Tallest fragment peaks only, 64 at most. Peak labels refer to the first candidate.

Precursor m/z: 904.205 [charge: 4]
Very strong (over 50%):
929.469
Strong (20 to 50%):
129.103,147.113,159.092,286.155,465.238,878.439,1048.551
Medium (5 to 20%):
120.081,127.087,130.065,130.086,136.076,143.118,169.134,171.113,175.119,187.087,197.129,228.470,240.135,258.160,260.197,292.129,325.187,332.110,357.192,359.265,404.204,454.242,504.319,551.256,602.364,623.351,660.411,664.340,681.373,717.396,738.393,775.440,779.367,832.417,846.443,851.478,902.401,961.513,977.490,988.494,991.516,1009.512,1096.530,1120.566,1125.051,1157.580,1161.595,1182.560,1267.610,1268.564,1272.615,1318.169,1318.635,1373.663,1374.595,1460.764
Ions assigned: y9 1048.551; b2 286.155; y1 147.113; immonium W 159.092; y1-H2O 129.103; y2 260.197; y8 961.513; a2 258.160; b3 357.192; y21 2+ 1182.560; PVQ internal 325.187; y1-NH3 130.086; y7 775.440; b25-NH3 2+ 1318.635; y13 1460.764; b7 738.393; y3 359.265; PV-CO internal 169.134; GL-CO internal 143.118; y20 2+ 1125.051; b8 851.478; PV internal 197.129; y6 660.411; y23 2+ 1267.610; b6-NH3 664.340; y17 2+ 988.494; b6 681.373; PVQGLQ internal 623.351; y19 2+ 1096.530; GL internal 171.113; b4 454.242
Peptide call: VWAPVQGLQTGLDGSEEEEKGQNISWDMAVVLK (very strong)
Formula: C159H249N41O53S | Theoretical neutral mass: 3612.7770 Da | Bonds covered: 19 of 32 | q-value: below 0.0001 | Species: Homo sapiens | Precursor neutral mass: 3612.791 Da | Residues the ladder does not order: V1-W2, V5-Q6, Q9-T10, G11-L12, S15-E16, E17-K20, G21-I24, M28-V30

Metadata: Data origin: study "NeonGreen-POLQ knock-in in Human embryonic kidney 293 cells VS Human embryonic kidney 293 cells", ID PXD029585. The analysed material came from Homo sapiens. The sample: strain: HEK-293T; material: nuclear extract; extract: mNeonGreen-Trap immunoprecipitation. The proteins were cleaved with trypsin. Note that the data were acquired on Orbitrap Exploris 480 with HCD fragmentation.